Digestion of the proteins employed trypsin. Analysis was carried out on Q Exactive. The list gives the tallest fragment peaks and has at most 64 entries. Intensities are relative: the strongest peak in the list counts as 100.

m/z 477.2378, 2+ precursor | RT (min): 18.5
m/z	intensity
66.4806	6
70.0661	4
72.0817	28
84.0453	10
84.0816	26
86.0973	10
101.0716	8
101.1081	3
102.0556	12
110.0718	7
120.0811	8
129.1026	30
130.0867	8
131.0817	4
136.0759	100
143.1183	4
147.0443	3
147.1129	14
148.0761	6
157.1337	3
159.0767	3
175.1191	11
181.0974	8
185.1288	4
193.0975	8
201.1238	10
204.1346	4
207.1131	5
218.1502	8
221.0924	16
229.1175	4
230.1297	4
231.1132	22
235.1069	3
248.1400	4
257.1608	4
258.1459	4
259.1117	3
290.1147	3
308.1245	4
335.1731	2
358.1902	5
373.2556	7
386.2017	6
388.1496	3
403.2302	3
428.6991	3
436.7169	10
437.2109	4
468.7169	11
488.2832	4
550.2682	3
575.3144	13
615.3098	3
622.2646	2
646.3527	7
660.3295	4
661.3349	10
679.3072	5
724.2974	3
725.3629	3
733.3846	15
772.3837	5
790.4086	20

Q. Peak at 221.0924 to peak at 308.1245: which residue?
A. Gap of 87.0321 observed, consistent with residue mass 87.0320 for serine (S).

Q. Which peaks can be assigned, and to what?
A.
y1	175.12
y3	373.26
y4	488.28
y5	575.31
y6	646.35
y7	733.38
y8	790.41
b2	221.09
b3	308.12
y2-17	257.16
y7-18(2+)	358.19
b3-18	290.11
a2	193.10
internal SA-28	131.08
internal SA	159.08
V immonium	72.08
Y immonium	136.08

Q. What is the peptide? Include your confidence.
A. YGSASDVVR
ID confidence: 99%
Could also be: nothing close

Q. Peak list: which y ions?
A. y1, y3, y4, y5, y6, y7 and y8.

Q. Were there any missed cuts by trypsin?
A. None were missed.

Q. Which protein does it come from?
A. Putative transcriptional regulator, CopG/Arc/MetJ family (Pden_3830, A1B8Q2), residues 26 to 34 (not unique: other genes encoding it, 1).

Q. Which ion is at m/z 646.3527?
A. Identity of m/z 646.3527: y6 - the last 6 residues (ASDVVR), charge 1+.